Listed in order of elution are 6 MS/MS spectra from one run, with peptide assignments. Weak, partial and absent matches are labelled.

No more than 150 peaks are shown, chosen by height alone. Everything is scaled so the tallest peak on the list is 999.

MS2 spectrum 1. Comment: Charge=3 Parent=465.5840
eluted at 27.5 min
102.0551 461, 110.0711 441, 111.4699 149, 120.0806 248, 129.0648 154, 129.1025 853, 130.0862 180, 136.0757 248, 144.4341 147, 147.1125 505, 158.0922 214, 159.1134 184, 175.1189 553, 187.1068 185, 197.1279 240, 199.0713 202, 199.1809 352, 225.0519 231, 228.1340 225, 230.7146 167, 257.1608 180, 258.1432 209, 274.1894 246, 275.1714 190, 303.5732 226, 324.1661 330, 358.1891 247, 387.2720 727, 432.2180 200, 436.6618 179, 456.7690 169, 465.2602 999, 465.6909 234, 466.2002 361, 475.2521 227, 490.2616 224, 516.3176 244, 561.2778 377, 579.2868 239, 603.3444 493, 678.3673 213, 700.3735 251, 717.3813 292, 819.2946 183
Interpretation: SVHPGTVNSELVR (prob. 0.99)
Error: -0.9 ppm; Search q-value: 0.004; Cleavage: one end was not made by the enzyme
Fragment annotation: immonium E 102.0551, immonium H 110.0711, y1-NH3 158.0922, a2 159.1134, y1 175.1189, b2 187.1068, y2-NH3 257.1608, int. GTV 258.1432, y2 274.1894, b3 324.1661, y3 387.2720, y4 516.3176, b11^2+ 561.2778, b6 579.2868, y5 603.3444, b7 678.3673, y6-NH3 700.3735, y6 717.3813

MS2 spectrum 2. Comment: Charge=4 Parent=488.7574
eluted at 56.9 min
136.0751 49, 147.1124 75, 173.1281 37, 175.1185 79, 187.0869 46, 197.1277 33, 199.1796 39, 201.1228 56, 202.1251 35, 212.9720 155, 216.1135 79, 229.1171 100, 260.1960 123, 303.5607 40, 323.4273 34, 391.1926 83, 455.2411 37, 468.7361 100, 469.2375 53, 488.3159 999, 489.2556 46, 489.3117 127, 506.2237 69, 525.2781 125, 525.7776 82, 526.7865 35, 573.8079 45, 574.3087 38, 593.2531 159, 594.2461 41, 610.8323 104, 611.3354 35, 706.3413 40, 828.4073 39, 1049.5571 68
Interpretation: VLHSFHSQLPVLSDSER with an M+1 precursor (prob. 0.99)
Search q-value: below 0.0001
Fragment annotation: int. LS-CO 173.1281, y1 175.1185, int. PV 197.1277, int. LS 201.1228, y3 391.1926, b8^2+ 468.7361, b8^2+ isotope 469.2375, y4 506.2237, b9^2+ 525.2781, b9^2+ isotope 525.7776, b10^2+ 573.8079, b10^2+ isotope 574.3087, y5 593.2531, y6 706.3413, b9 1049.5571

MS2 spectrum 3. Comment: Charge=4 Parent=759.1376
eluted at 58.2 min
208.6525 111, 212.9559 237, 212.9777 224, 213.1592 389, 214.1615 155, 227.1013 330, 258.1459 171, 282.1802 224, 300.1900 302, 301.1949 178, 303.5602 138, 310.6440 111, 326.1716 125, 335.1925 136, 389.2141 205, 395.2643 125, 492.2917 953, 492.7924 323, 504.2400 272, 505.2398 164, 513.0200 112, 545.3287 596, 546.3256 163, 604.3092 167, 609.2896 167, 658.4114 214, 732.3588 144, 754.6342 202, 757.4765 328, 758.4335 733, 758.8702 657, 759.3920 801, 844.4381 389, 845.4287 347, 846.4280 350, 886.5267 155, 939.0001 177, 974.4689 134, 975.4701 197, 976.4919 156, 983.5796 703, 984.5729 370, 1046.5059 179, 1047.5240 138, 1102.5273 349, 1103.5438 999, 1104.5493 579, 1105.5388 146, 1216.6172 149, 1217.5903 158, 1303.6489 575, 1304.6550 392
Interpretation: KLDSEASLYSEDKPGSPSGTPEVLPISTK with an M+1 precursor (prob. 0.90)
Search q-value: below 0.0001
Fragment annotation: int. PEV 326.1716, y3 335.1925, y9^2+ 492.2917, y9^2+ isotope 492.7924, y5 545.3287, y6 658.4114, prec-NH3^4+ 754.6342, y7 757.4765, b8 844.4381, y8 886.5267, y9 983.5796

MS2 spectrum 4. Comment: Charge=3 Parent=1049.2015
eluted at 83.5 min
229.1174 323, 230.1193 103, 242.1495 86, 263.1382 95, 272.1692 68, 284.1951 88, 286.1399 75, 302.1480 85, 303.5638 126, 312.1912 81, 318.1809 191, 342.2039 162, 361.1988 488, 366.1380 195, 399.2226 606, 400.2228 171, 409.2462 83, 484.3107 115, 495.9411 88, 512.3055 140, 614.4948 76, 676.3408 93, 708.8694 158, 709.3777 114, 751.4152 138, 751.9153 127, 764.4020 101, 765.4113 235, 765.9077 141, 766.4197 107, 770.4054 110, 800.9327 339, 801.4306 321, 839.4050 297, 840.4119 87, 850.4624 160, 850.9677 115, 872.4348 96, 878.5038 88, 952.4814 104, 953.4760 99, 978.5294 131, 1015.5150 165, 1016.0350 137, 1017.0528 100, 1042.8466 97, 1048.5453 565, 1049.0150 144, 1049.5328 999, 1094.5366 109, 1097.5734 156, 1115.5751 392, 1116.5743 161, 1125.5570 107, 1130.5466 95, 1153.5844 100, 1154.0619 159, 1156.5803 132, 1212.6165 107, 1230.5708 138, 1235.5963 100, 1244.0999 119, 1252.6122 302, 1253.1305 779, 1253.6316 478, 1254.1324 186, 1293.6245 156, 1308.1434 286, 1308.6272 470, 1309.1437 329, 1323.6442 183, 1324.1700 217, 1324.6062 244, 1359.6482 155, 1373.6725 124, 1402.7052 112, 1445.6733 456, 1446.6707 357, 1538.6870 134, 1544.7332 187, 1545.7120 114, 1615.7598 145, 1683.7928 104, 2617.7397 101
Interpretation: ALTNVHQLTHPFGLAVSQDYIYVTDWR with an M+1 precursor (prob. 0.99)
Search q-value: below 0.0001
Fragment annotation: int. GLA 242.1495, int. LAV 284.1951, int. PFG 302.1480, int. FGL 318.1809, y2 361.1988, y5 676.3408, b13^2+ 708.8694, b13^2+ isotope 709.3777, b7 764.4020, b14^2+ 765.4113, b14^2+ isotope 765.9077, b15^2+ 800.9327, b15^2+ isotope 801.4306, y6 839.4050, y6 isotope 840.4119, b16^2+ 850.4624, b16^2+ isotope 850.9677, y7 952.4814, b9 978.5294, b19^2+ 1015.5150, prec-H2O^3+ 1042.8466, b10-H2O 1097.5734, b10 1115.5751, b10 isotope 1116.5743, y19-H2O^2+ 1125.5570, b21^2+ 1153.5844, y9 1230.5708, y22^2+ 1323.6442, y11 1445.6733, y11 isotope 1446.6707, y12 1544.7332, y13 1615.7598

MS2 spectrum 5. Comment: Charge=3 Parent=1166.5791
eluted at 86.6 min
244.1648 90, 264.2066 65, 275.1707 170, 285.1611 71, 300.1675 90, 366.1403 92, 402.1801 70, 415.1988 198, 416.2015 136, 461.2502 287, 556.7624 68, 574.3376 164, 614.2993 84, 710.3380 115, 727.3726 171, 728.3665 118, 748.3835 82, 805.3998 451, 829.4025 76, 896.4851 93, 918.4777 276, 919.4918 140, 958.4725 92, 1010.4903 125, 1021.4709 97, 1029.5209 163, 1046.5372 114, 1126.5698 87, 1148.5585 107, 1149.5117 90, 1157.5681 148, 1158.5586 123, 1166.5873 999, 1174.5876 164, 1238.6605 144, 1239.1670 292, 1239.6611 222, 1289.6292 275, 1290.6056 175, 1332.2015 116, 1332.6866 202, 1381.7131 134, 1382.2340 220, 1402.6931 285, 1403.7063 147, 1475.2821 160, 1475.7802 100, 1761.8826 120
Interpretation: IWDVNVNSVVNTFTM(ox)GSNVLDQQLGC(pam)LWQK with an M+2 precursor (prob. 0.80)
Fragment annotation: y2 275.1707, b2 300.1675, b3 415.1988, y3 461.2502, y4 574.3376, b6-NH3 710.3380, b6 727.3726, y5 748.3835, y6 805.3998, y7 918.4777, b9-NH3 1010.4903, y8-NH3 1029.5209, y8 1046.5372, b10 1126.5698, y9-NH3 1157.5681, y9 1174.5876, y10 1289.6292, y11 1402.6931, y11 isotope 1403.7063

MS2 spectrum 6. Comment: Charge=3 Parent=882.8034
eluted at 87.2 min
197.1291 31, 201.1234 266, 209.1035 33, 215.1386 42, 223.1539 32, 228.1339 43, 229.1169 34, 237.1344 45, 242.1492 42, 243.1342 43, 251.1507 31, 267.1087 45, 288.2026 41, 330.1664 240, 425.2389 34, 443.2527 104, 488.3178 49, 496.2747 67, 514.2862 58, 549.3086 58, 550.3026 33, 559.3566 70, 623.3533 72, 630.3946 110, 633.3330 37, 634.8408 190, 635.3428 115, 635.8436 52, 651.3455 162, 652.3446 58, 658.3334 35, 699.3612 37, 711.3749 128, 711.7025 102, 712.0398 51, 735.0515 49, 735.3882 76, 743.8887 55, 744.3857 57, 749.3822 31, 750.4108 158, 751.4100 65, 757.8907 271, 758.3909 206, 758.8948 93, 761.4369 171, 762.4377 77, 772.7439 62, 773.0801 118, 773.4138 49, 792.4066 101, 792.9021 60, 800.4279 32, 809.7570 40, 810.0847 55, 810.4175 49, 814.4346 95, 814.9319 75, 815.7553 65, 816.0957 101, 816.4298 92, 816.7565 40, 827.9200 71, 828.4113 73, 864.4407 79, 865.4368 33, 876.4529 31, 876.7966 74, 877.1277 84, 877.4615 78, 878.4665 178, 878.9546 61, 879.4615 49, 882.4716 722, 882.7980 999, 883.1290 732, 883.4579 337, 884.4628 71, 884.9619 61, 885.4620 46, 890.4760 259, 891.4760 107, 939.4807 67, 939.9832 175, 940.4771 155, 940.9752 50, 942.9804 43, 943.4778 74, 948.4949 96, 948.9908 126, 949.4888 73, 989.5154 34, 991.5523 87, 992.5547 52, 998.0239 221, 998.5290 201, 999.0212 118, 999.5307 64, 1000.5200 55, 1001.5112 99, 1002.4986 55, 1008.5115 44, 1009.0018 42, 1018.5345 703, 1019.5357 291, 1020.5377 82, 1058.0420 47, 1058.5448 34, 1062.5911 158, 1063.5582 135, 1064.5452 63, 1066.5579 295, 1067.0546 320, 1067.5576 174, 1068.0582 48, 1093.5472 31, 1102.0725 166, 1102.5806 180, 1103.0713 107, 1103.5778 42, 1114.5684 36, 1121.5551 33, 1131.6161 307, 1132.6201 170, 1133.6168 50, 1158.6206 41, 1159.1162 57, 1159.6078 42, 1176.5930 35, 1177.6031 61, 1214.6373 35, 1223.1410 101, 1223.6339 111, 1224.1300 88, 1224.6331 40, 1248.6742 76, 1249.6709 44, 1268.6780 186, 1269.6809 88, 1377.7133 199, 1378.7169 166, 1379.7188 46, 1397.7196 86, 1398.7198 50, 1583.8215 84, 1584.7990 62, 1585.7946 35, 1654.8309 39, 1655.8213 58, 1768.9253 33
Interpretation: TVELAHVQLAWEHIQEMAATVLR with an M+1 precursor (prob. 0.99)
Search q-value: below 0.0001
Fragment annotation: b2 201.1234, int. AH 209.1035, int. EL-CO 215.1386, int. HI-CO 223.1539, int. VQ 228.1339, int. VE 229.1169, int. HV 237.1344, int. QL 242.1492, int. EL 243.1342, int. HI 251.1507, int. EH 267.1087, y2 288.2026, b3 330.1664, b4-H2O 425.2389, b4 443.2527, y4 488.3178, b9^2+ 496.2747, b5 514.2862, y5 559.3566, a6 623.3533, y6 630.3946, b6-H2O 633.3330, y11^2+ 634.8408, y11^2+ isotope 635.3428, y11^2+ 2nd isotope 635.8436, b6 651.3455, b6 isotope 652.3446, y12^2+ 699.3612, b13-NH3^2+ 749.3822, b7 750.4108, b7 isotope 751.4100, b13^2+ 757.8907, b13^2+ isotope 758.3909, b13^2+ 2nd isotope 758.8948, y7 761.4369, y7 isotope 762.4377, y20^3+ 772.7439, y20^3+ isotope 773.0801, y20^3+ 2nd isotope 773.4138, y13^2+ 792.4066, y13^2+ isotope 792.9021, b14^2+ 814.4346, b14^2+ isotope 814.9319, y14^2+ 827.9200, prec-H2O^3+ 876.4529, prec-NH3^3+ 876.7966, prec-NH3^3+ isotope 877.1277, prec-NH3^3+ 2nd isotope 877.4615, b8 878.4665, prec^3+ 882.4716, prec^3+ isotope 882.7980, prec^3+ 2nd isotope 883.1290, prec^3+ 3rd isotope 883.4579, y8 890.4760, y8 isotope 891.4760, y16-H2O^2+ 939.4807, y16-NH3^2+ 939.9832, y16-NH3^2+ isotope 940.4771, y16-NH3^2+ 2nd isotope 940.9752, b16^2+ 942.9804, b16^2+ isotope 943.4778, y16^2+ 948.4949, y16^2+ isotope 948.9908, y16^2+ 2nd isotope 949.4888, y17-NH3^2+ 989.5154, b9 991.5523, b9 isotope 992.5547, y17^2+ 998.0239, y17^2+ isotope 998.5290, y9-H2O 1000.5200, y9-NH3 1001.5112, b17^2+ 1008.5115, y9 1018.5345, y9 isotope 1019.5357, y9 2nd isotope 1020.5377, y18-NH3^2+ 1058.0420, y18-NH3^2+ isotope 1058.5448, b10 1062.5911, y18^2+ 1066.5579, y18^2+ isotope 1067.0546, y18^2+ 2nd isotope 1067.5576, y18^2+ 3rd isotope 1068.0582, y19-NH3^2+ 1093.5472, y19^2+ 1102.0725, y19^2+ isotope 1102.5806, y10 1131.6161, y10 isotope 1132.6201, y10 2nd isotope 1133.6168, y20^2+ 1158.6206, y20^2+ isotope 1159.1162, y20^2+ 2nd isotope 1159.6078, y21-NH3^2+ 1214.6373, y21^2+ 1223.1410, y21^2+ isotope 1223.6339, y21^2+ 2nd isotope 1224.1300, y21^2+ 3rd isotope 1224.6331, b11 1248.6742, b11 isotope 1249.6709, y11 1268.6780, y11 isotope 1269.6809, b12 1377.7133, b12 isotope 1378.7169, b12 2nd isotope 1379.7188, y12 1397.7196, y12 isotope 1398.7198, y13 1583.8215, y14 1654.8309, y14 isotope 1655.8213

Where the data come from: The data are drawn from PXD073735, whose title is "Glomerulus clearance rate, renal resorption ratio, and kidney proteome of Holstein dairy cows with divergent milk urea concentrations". The sample under study is from Bos taurus. The sample: strain: German Holstein; material: kidney cortex and medulla; medium: total mixed ration, 15% crude protein. Protease used: trypsin. The experiment used Q Exactive HF as its mass spectrometer.